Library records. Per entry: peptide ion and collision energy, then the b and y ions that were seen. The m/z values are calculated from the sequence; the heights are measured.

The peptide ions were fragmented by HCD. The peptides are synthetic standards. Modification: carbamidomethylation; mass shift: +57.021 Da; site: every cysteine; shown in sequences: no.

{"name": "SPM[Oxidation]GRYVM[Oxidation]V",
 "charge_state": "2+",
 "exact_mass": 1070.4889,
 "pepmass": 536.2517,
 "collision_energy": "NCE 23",
 "masses": [118.086,185.092,265.122,332.127,364.190,404.195,444.209,477.712,492.736,527.253,545.250,683.354,708.313,740.376,807.382,887.411,954.417],
 "heights": [27,114,382,32,37,130,174,1000,702,303,45,23,63,307,403,259,53],
 "annotation": ["y1","b2","y2","b3","y3","b7^2","y7^2","b8^2","y8^2","y4","b5","y5","b6","y6","b7","y7","b8"]}

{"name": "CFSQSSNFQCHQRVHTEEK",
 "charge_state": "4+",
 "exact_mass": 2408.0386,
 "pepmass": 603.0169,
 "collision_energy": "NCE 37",
 "masses": [147.113,276.155,308.106,395.138,506.246,513.770,582.299,643.305,662.315,726.344,799.878,856.900,898.474,900.416,943.932,1026.533],
 "heights": [750,487,554,523,572,112,375,391,753,416,560,483,152,325,1000,130],
 "annotation": ["y1","y2","b2","b3","y4","y8^2","y9^2","y5","y10^2","y11^2","y12^2","y13^2","y7","y14^2","y15^2","y8"]}

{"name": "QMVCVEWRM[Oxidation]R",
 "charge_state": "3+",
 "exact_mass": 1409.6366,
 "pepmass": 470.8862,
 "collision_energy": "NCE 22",
 "masses": [175.119,260.106,332.671,359.175,397.192,446.727,526.742,576.276,641.796],
 "heights": [23,42,125,25,194,338,1000,677,90],
 "annotation": ["y1","b2","y4^2","b3","y5^2","y6^2","y7^2","y8^2","y9^2"]}

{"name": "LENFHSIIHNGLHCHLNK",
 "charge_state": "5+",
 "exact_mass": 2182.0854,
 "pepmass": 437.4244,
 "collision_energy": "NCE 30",
 "masses": [147.113,243.134,256.153,261.156,336.168,357.177,374.240,404.698,410.537,448.231,461.240,489.751,511.299,514.937,546.772,560.623,615.301,671.329,671.844,771.902,808.388,841.420,1092.537],
 "heights": [1000,302,57,679,221,69,296,260,261,69,84,448,340,281,771,388,521,295,116,173,120,118,122],
 "annotation": ["y1","b2","y4^2","y2","y5^2","b3","y3","y6^2","y10^3","y11^3","y7^2","y8^2","y4","y13^3","y9^2","y14^3","y10^2","y5","y11^2","y13^2","y6","b7","y9"]}

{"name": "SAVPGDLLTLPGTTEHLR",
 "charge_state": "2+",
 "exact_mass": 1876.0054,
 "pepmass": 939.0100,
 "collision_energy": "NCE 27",
 "masses": [159.076,175.119,258.145,288.203,355.198,425.262,527.246,554.305,640.330,655.352,675.891,733.404,753.414,756.400,810.441,813.421,854.462,859.975,910.474,967.546,1023.558,1124.606,1237.690,1350.774,1465.801,1522.822,1619.875],
 "heights": [27,16,29,9,26,13,10,3,34,14,9,3,48,4,1000,25,33,79,683,51,131,225,95,38,5,16,80],
 "annotation": ["b2","y1","b3","y2","b4","y3","b6","y4","b7","y5","y12^2","y13^2","b8","y6","y15^2","y7","b9","y16^2","y8","b10","y9","y10","y11","y12","y13","y14","y15"]}

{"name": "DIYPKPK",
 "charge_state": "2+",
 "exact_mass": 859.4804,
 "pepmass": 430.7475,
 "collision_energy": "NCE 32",
 "masses": [147.113,229.118,235.160,244.166,316.692,372.261,392.182,469.313,632.377,714.382,745.461],
 "heights": [61,361,45,1000,159,221,12,822,763,5,5],
 "annotation": ["y1","b2","y4^2","y2","y5^2","y3","b3","y4","y5","b6","y6"]}

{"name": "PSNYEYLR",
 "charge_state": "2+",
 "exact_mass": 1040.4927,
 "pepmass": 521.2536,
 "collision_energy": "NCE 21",
 "masses": [175.119,185.092,288.203,299.135,429.211,451.266,462.198,472.727,580.309,591.241,743.372,754.304,857.415,867.388,944.447],
 "heights": [193,712,92,285,133,296,183,65,457,117,468,51,1000,79,960],
 "annotation": ["y1","b2","y2","b3","y6^2","y3","b4","y7^2","y4","b5","y5","b6","y6","b7","y7"]}

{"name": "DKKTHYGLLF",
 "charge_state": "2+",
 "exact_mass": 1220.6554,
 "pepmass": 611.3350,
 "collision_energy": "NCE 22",
 "masses": [166.086,244.129,279.170,372.224,449.276,472.253,473.272,489.774,528.795,553.821,610.331,612.339,749.398,773.394,830.416,850.446,943.500,978.541,1056.584],
 "heights": [71,52,124,31,16,109,17,7,1000,307,74,61,31,47,12,43,94,91,31],
 "annotation": ["y1","b2","y2","b3","y4","b8^2","b4","y8^2","b9^2","y9^2","b5","y5","y6","b6","b7","y7","b8","y8","b9"]}

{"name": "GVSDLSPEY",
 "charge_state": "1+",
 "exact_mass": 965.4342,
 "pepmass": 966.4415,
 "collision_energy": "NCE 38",
 "masses": [157.097,182.081,244.129,311.124,359.156,408.177,472.240,495.209,559.272],
 "heights": [890,196,309,158,226,1000,56,116,28],
 "annotation": ["b2","y1","b3","y2","b4","y3","b5","y4","b6"]}

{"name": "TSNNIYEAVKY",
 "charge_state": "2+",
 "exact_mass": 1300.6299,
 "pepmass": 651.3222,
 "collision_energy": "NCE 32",
 "masses": [182.081,189.087,303.130,310.176,409.245,417.173,480.282,530.257,609.324,772.388,885.472,893.400,992.468,999.515,1113.557,1120.563,1200.589],
 "heights": [251,253,66,1000,134,283,217,174,242,661,167,38,49,115,160,21,35],
 "annotation": ["y1","b2","b3","y2","y3","b4","y4","b5","y5","y6","y7","b8","b9","y8","y9","b10","y10"]}

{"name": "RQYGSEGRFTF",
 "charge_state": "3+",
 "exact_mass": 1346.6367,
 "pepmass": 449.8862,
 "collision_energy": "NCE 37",
 "masses": [166.086,267.134,285.167,285.655,378.687,414.202,448.230,467.728,505.252,570.303,592.284,627.325,721.326,756.367,843.400],
 "heights": [1000,21,176,60,47,18,71,54,89,22,40,143,22,57,40],
 "annotation": ["y1","y2","b2","y4^2","y6^2","y3","b3","b8^2","b4","y4","b5","y5","b6","y6","y7"]}

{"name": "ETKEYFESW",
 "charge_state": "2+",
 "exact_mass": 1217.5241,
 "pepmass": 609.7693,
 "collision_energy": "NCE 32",
 "masses": [205.097,292.129,359.193,488.235,651.298,798.367,927.409,988.441,1014.441],
 "heights": [1000,945,44,152,71,61,58,54,35],
 "annotation": ["y1","y2","b3","b4","b5","b6","b7","y7","b8"]}